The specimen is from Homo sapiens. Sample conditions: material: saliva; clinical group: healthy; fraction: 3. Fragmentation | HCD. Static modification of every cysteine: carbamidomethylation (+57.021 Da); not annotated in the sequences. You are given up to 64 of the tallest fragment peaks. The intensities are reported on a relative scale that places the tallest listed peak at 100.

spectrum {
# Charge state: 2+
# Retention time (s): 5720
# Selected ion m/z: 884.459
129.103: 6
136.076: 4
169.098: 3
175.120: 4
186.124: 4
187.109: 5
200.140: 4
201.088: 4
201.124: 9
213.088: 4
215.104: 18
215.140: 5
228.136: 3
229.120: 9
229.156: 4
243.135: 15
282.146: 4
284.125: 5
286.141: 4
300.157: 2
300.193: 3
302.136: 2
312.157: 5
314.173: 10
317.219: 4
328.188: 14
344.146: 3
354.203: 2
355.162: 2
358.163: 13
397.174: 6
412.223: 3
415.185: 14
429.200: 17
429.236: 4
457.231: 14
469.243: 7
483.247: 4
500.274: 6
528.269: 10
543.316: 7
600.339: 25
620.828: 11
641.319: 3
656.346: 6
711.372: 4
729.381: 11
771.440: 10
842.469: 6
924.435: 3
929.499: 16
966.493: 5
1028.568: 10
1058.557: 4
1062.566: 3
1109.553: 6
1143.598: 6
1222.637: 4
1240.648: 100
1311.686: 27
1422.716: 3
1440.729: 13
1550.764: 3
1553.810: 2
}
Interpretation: VDIEAPDVSLEGPEGKL
Estimated probability: 99%
Mods: none | Calculated monoisotopic mass: 1766.8938 Da | Intensity explained: 82% | Cleavages seen: 12 of 16 | Protein match: Neuroblast differentiation-associated protein AHNAK (AHNAK, Q09666) | Protein positions: 1162-1178 | Neutral mass: 1766.903 Da | Order not shown by the fragments: V1-D2, P13-E14, G15-L17
Assignments: 169.098 = internal AP; 186.124 = internal GK; 187.109 = a2; 201.088 = internal EA; 201.124 = internal SL; 213.088 = internal PD; 215.104 = b2; 215.140 = internal IE-CO; 229.120 = internal DI; 243.135 = internal IE; 282.146 = internal LEG-H2O; 284.125 = internal APD; 300.157 = internal LEG; 300.193 = a3; 302.136 = internal DVS; 312.157 = internal PDV; 314.173 = internal IEA; 317.219 = y3; 328.188 = b3; 358.163 = internal DIE; 412.223 = internal PEGK; 429.200 = internal DIEA; 429.236 = y4-NH3; 457.231 = b4; 500.274 = a5; 528.269 = b5; 543.316 = y5; 600.339 = y6; 620.828 = y12(2+); 641.319 = internal PDVSLE; 656.346 = y13(2+); 711.372 = y7-H2O; 729.381 = y7; 842.469 = y8; 929.499 = y9; 1028.568 = y10; 1143.598 = y11; 1222.637 = y12-H2O; 1240.648 = y12; 1311.686 = y13; 1422.716 = y14-H2O; 1440.729 = y14; 1553.810 = y15